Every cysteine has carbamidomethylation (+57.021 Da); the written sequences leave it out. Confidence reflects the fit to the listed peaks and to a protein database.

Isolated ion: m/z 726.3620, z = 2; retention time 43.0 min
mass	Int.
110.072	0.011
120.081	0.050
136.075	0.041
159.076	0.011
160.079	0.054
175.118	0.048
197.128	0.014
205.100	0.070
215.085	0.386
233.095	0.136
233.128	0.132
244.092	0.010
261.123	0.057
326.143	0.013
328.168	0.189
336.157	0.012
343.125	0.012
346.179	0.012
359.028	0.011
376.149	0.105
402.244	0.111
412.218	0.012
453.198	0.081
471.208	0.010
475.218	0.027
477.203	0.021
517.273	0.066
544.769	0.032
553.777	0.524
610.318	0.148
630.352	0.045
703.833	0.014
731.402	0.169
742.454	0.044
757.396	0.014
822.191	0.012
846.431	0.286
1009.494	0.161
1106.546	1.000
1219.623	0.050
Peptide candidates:
  MTLPYDTLDQVR	99%
Mods: none
Calculated monoisotopic mass: 1450.7126 Da
Mass error: -2.2 ppm
Explained intensity: 90%
Neutral mass: 1450.709 Da
Order not shown by the fragments: M1-T2, Q10-V11
Annotated peaks: 175.118 [y1] | 402.244 [y3] | 517.273 [y4] | 630.352 [y5] | 731.402 [y6] | 846.431 [y7] | 1009.494 [y8] | 1106.546 [y9] | 553.777 [y9^2] | 1219.623 [y10] | 610.318 [y10^2] | 233.095 [b2] | 346.179 [b3] | 544.769 [y9-H2O^2] | 215.085 [b2-H2O] | 328.168 [b3-H2O] | 205.100 [a2] | 233.128 [internal-PY-CO] | 244.092 [internal-DQ] | 261.123 [internal-PY] | 376.149 [internal-PYD] | 136.075 [Y immonium]

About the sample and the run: Organism(s): Homo sapiens. Precursors were fragmented using HCD.